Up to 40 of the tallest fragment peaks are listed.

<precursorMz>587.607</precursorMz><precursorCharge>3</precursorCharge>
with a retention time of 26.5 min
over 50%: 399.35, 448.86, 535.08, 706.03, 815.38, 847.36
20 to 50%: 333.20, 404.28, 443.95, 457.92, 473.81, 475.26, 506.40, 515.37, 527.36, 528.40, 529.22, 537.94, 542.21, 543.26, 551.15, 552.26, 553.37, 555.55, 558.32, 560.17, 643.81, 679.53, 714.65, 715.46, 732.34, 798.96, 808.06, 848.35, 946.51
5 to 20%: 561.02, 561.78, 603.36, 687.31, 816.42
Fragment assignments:
847.36: y8
815.38: b8
457.92: b9++
473.81: y9++
808.06: b16++
732.34: y7
848.35: y8 isotope
333.20: y3
946.51: y9
529.22: b5
515.37: b10++
475.26: y5
537.94: y10++
798.96: b16-H2O++
404.28: y4
679.53: b13++
603.36: y6
816.42: b8 isotope
687.31: b7
Top candidate: DRDAAGTQVDEQAAGEK
Assignment confidence: 99%
Chemical formula: C69H113N23O31
Theoretical neutral mass: 1759.7973 Da
Matched intensity: 51%
Backbone bonds with an ion: 10 of 16
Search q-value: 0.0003
Protein's organism: Trypanosoma cruzi
Residues whose order the peaks leave open: D1-A5, G6-T7, G15-E16

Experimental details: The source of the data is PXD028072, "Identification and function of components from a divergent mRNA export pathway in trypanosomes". Sample organism: Trypanosoma cruzi Dm28c. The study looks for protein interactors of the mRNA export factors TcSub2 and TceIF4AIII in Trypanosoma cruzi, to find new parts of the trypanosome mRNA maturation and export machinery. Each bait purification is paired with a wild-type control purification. Sample conditions: strain: Dm28c; treatment: pull-down bait TcSub2. Digestion: trypsin. The peptides were measured on LTQ Orbitrap XL ETD. Low-resolution MS/MS; allow 0.5 m/z on fragment masses.